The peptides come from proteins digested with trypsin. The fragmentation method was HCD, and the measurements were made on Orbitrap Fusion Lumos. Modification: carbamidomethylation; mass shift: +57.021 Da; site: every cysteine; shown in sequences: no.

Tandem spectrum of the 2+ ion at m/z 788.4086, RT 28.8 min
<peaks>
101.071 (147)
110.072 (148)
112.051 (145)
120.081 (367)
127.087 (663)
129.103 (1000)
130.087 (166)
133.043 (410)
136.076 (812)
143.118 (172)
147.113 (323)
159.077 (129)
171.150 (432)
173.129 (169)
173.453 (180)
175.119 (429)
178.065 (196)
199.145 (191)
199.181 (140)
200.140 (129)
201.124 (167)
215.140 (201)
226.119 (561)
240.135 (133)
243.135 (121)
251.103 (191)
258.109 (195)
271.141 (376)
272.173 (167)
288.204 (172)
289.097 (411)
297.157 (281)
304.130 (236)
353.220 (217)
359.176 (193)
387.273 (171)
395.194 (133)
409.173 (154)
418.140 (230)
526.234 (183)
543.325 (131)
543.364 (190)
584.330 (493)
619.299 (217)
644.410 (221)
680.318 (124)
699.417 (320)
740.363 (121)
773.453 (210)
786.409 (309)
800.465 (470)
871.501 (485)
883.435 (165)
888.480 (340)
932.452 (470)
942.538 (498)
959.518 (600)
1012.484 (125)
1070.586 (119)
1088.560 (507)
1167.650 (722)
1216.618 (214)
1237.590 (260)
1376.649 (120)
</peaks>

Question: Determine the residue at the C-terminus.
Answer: Arginine, i.e. R.

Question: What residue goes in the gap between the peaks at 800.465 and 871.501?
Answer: The gap is 71.036, which matches alanine (A), residue mass 71.037.

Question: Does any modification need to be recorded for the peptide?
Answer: No.

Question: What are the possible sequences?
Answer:
1. ASYSPQAATGVVTAPR, 0.99

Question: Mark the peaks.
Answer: 101.071 imm. Q, 136.076 imm. Y, 159.077 b2, 175.119 y1, 271.141 QAA internal, 272.173 y2, 297.157 PQA internal, 304.130 b3-H2O, 409.173 b4, 543.325 y5, 584.330 y12++, 699.417 y7, 800.465 y8, 871.501 y9, 942.538 y10, 1167.650 y12

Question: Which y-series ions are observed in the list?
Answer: y1, y2, y5, y7, y8, y9, y10 and y12.

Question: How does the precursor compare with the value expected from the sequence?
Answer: Referenced to the computed m/z of 788.4099, the error is -1.7 ppm.